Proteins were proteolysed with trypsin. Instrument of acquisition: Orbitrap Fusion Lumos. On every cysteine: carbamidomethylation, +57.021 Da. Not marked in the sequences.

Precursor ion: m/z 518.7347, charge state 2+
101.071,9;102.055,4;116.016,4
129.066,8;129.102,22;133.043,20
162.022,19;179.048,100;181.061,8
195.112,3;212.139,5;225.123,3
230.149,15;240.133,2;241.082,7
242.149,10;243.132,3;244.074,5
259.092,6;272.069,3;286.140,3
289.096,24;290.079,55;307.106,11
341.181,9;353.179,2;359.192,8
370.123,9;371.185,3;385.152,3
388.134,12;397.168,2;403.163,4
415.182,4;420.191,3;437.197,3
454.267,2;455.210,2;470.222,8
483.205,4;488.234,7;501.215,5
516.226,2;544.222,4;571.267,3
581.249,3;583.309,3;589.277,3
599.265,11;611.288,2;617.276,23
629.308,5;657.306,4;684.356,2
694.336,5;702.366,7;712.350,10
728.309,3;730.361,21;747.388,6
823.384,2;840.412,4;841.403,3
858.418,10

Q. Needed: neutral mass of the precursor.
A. 1035.455 Da. Working: subtract the proton mass 1.00728 from the m/z, then multiply by 2.

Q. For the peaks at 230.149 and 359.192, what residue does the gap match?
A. That is a gap of 129.043, so it matches glutamate (E) (residue mass 129.043).

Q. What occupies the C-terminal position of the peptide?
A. It is cysteine (C).

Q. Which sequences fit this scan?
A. TKEEELQC
ID confidence: secure, 99%

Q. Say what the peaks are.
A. 179.048 [y1], 290.079 [y2-NH3], 289.096 [y2-H2O], 617.276 [b5], 730.361 [b6], 133.043 [immonium C(cam)], 230.149 [b2], 388.134 [internal EEE], 599.265 [b5-H2O], 307.106 [y2], 712.350 [b6-H2O], 242.149 [internal LQ], 858.418 [b7], 101.071 [immonium Q], 341.181 [b3-H2O], 370.123 [internal EEE-H2O], 359.192 [b3], 470.222 [b4-H2O], 488.234 [b4], 702.366 [a6], 241.082 [internal EE-H2O], 259.092 [internal EE], 501.215 [internal EEEL], 212.139 [b2-H2O], 840.412 [b7-H2O], 403.163 [y3-NH3], 102.055 [immonium E], 420.191 [y3], 225.123 [internal EL-H2O], 243.132 [internal EL], 589.277 [a5], 516.226 [internal KEEE]

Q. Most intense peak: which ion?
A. The signal at m/z 179.048 corresponds to y1, namely the last residue (C), charge 1+.

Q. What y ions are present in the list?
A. y1, y2 and y3.

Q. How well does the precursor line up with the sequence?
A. We calculate m/z 518.7344, so the error is +0.6 ppm.